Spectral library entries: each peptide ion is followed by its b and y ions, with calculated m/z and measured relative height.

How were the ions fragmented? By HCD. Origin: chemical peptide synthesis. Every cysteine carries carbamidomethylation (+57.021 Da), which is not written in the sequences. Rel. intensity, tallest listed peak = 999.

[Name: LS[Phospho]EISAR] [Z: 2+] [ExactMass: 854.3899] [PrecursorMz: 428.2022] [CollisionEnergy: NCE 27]
#,m/z,norm. int.,ion
1,175.1190,160,y1
2,223.6397,50,y4^2+
3,246.1561,100,y2
4,281.0897,150,b2
5,333.1881,999,y3
6,410.1323,20,b3
7,446.2722,849,y4
8,575.3148,539,y5
9,742.3131,310,y6

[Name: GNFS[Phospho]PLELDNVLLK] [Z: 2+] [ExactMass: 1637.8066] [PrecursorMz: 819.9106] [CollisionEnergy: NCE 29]
#,m/z,norm. int.,ion
1,147.1128,260,y1
2,172.0717,260,b2
3,260.1969,340,y2
4,319.1401,80,b3
5,373.2809,310,y3
6,472.3493,50,y4
7,577.3450,320,y10^2+
8,586.3923,180,y5
9,660.8442,50,y11^2+
10,701.4192,420,y6
11,734.3784,220,y12^2+
12,791.3998,330,y13^2+
13,814.5033,769,y7
14,943.5459,689,y8
15,1056.6299,320,y9
16,1153.6827,999,y10
17,1266.5402,40,b11
18,1320.6810,150,y11

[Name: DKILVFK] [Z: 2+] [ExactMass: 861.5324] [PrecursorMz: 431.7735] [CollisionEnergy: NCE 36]
#,m/z,norm. int.,ion
1,147.1128,500,y1
2,244.1292,240,b2
3,294.1812,999,y2
4,357.2133,190,b3
5,374.2600,10,y6^2+
6,393.2496,250,y3
7,470.2973,90,b4
8,506.3337,190,y4
9,569.3657,40,b5
10,619.4178,130,y5

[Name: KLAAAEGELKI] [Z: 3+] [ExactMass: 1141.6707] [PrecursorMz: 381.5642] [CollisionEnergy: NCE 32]
#,m/z,norm. int.,ion
1,132.1019,200,y1
2,242.1863,625,b2
3,260.1969,925,y2
4,313.2234,250,b3
5,373.2809,400,y3
6,384.2605,999,b4
7,455.2976,900,b5
8,502.3235,50,y4
9,559.3450,375,y5
10,584.3402,75,b6
11,641.3617,75,b7
12,688.3876,75,y6